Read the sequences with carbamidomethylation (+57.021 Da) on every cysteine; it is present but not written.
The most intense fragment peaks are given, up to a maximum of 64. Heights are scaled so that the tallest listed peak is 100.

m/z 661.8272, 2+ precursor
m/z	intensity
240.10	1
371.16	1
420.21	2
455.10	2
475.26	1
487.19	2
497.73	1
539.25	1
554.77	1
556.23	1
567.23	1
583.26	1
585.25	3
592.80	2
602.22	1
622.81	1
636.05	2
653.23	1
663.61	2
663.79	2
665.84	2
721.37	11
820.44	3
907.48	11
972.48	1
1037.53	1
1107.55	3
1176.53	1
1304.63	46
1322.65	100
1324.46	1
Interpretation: QSAESVSK(+86.04)SGEK, probability 85%
PTMs: hydroxyisobutyrylation on K8
Theoretical neutral mass: 1321.6361 Da
Precursor error: +2.8 ppm
Bond coverage: 6 of 11
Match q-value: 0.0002
Source protein: Mitochondrial import inner membrane translocase subunit TIM44 (Timm44, O35857)
Species: Mus musculus
Observed mass: 1321.640 Da
Assigned peaks: y4 = 420.21, b6-NH3 = 585.25, y6 = 721.37, y7 = 820.44, y8 = 907.48, b9-H2O = 972.48, y10 = 1107.55, b11 = 1176.53, prec = 1322.65

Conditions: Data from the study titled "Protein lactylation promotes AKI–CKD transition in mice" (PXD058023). Source species: Mus musculus. The sample: material: kidney. Cleavage enzyme: trypsin. Instrument = timsTOF Pro. Charge deconvolution was applied to those fragments whose charge was readable.